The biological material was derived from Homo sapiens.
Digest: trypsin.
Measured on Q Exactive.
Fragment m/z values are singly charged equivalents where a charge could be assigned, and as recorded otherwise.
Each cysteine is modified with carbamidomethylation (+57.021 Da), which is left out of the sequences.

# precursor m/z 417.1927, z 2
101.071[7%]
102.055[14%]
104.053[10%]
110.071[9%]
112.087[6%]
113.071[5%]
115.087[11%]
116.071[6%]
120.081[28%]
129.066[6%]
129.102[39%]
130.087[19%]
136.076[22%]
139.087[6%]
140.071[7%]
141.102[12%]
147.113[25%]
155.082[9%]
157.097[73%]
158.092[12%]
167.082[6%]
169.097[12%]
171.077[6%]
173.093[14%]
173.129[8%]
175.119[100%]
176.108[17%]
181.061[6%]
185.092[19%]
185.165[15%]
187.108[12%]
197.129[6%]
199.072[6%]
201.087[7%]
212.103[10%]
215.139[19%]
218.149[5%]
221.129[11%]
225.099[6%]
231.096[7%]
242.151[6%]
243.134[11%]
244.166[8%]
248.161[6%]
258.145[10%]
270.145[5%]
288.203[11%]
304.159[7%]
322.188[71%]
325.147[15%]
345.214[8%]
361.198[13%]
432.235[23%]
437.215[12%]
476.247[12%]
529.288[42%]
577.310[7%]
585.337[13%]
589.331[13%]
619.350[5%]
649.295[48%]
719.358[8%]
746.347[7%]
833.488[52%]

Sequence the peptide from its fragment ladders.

From precursor m/z 417.1927 and charge 2+, the neutral mass comes to 832.371 Da.

y series, C-terminal residue first, counted from water plus a proton (19.018):
y1 175.119: +156.101 = R
y2 322.188: +147.069 = F
y3 437.215: +115.027 = D
y5 649.295: +212.080 = possibly D + P (order not shown)
y6 746.347: +97.052 = P
From the final y ion to the whole peptide (MH+): 87.03 = S

Combined: SP<gap 212.080>DFR. These steps give only the mass of each gap.

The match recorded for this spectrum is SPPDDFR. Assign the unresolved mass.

212.080: PD, 212.080 by calculation
Peptide mass: 832.372 Da (calculated).

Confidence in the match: 0.98
Explained peaks: {"175.119": "y1", "157.097": "a2", "322.188": "y2", "649.295": "y5", "120.081": "immonium F", "185.092": "b2", "325.147": "y5 2+", "158.092": "y1-NH3", "437.215": "y3", "746.347": "y6", "167.082": "b2-H2O", "112.087": "immonium R-NH3"}